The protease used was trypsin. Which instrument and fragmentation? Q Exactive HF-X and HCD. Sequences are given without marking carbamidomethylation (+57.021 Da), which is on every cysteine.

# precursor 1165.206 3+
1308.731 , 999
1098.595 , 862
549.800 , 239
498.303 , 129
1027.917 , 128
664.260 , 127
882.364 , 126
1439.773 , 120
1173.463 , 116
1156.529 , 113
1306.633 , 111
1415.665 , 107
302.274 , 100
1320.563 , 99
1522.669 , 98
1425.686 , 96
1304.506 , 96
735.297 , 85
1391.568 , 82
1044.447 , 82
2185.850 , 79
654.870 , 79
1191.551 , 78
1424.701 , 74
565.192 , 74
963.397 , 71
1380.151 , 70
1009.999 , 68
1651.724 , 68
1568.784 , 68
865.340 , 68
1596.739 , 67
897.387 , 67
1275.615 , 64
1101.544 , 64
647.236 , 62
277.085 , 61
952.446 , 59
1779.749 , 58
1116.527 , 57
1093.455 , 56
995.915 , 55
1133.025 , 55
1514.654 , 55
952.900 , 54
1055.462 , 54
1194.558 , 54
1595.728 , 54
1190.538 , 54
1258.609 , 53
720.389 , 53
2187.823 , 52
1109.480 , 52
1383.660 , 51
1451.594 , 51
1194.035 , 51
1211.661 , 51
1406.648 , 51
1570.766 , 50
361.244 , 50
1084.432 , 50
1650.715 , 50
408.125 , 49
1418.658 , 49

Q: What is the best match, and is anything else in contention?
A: SSEM(ox)NVAFPKPDSDEQM(ox)EMPIPEQFVHTIK
Assignment confidence: high, 99%

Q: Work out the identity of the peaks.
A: 1308.731 -> y11, 1098.595 -> y9, 549.800 -> y9^2+, 498.303 -> y4, 1027.917 -> b18^2+, 664.260 -> b6, 882.364 -> b8, 1439.773 -> y12, 1306.633 -> y22^2+, 1415.665 -> y24^2+, 735.297 -> b7, 2185.850 -> b19, 654.870 -> y11^2+, 565.192 -> b5, 963.397 -> b17^2+, 1380.151 -> y23^2+, 1651.724 -> b15 13C, 865.340 -> b8-NH3, 647.236 -> b6-NH3, 277.085 -> int. EM(ox), 1595.728 -> y27^2+, 720.389 -> y12^2+, 1194.035 -> y20^2+, 361.244 -> y3, 1084.432 -> b19-H2O^2+, 1650.715 -> b15, 408.125 -> int. M(ox)EM

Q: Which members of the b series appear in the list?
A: b5, b6, b7, b8, b15, b17, b18 and b19.

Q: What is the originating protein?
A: C-CAP/cofactor C-like domain-containing protein (Esi_0124_0040, D7FIY2), residues 397 to 426.

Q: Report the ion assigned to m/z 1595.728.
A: The annotation at m/z 1595.728 is y27^2+, which stands for the last 27 residues (MNVAFPKPDSDEQMEMPIPEQFVHTIK), charge 2+.